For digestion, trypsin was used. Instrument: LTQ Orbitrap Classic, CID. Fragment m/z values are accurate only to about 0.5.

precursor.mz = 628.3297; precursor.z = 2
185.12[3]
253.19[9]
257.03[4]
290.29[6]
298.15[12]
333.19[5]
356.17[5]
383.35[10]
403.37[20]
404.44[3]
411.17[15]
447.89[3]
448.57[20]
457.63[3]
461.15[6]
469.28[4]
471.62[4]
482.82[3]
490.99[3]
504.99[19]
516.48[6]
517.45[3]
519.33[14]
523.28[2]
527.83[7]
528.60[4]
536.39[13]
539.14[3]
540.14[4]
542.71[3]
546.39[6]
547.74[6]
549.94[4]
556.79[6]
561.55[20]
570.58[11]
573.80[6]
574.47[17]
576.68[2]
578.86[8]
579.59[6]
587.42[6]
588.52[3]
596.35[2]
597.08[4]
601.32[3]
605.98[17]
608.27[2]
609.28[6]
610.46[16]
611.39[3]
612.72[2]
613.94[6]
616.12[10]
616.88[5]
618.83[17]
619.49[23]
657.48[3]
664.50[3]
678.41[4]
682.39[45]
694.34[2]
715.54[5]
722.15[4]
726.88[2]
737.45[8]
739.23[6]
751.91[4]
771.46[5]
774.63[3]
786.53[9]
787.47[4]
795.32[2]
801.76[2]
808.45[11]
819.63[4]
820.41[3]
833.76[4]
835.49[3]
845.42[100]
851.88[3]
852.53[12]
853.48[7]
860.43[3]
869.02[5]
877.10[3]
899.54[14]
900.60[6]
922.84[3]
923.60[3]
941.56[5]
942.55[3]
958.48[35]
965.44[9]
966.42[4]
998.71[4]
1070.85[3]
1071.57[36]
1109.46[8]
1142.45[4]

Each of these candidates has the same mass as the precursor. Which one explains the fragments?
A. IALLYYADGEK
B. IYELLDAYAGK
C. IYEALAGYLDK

A, namely IALLYYADGEK. The number of matched b and y ions is 17 for A, 4 for B and 4 for C.

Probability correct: 99%
Marked peaks:
- 185.12: b2
- 298.15: b3
- 333.19: y3
- 383.35: a4
- 519.33: y5
- 536.39: y9(2+)
- 574.47: b5
- 619.49: precursor-18(2+)
- 682.39: y6
- 737.45: b6
- 808.45: b7
- 845.42: y7
- 923.60: b8
- 958.48: y8
- 1071.57: y9
- 1109.46: b10